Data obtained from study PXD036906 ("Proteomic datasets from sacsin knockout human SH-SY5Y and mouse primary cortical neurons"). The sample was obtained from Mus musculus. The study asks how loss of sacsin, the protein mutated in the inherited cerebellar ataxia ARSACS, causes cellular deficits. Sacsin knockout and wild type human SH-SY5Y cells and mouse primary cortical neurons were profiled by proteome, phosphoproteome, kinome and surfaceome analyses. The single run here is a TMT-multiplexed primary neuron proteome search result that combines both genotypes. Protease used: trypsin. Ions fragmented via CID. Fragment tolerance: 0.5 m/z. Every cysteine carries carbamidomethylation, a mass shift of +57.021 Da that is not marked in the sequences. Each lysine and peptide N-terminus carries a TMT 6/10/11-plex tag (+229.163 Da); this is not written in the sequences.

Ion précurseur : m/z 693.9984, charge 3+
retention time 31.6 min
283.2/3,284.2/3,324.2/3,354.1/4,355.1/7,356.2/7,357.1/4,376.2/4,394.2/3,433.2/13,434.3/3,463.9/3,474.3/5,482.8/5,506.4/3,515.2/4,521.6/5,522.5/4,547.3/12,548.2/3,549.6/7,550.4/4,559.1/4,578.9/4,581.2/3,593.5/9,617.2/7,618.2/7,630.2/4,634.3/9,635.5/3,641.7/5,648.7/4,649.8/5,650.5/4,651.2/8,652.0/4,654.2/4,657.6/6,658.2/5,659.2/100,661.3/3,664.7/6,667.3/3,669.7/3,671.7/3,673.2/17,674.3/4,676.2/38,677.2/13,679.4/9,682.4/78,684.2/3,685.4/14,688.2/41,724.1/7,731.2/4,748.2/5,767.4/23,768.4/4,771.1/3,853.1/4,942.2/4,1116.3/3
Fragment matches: {"376.2": "y1", "433.2": "y2", "434.3": "y2 iso1", "515.2": "b8++", "547.3": "y3", "548.2": "y3 iso1", "593.5": "b10-H2O++", "617.2": "y4-NH3", "634.3": "y4", "673.2": "b4", "674.3": "b4 iso1", "688.2": "prec-H2O+++", "748.2": "y5", "767.4": "b13++"}
Possible peptides:
1. AEENPGDSSSENSNGK | 99%
Modifications: only the fixed ones
Elemental formula: C77[13C]8H136N22[15N]2O36
Precursor error: -1.2 ppm
From protein: Cytoplasmic polyadenylation element-binding protein 4 (Cpeb4, Q7TN98)
Residues: 115-130
Organism: Mus musculus
Observed mass: 2078.973 Da
Residues the ladder does not order: A1-N4, P5-S8, S9-E11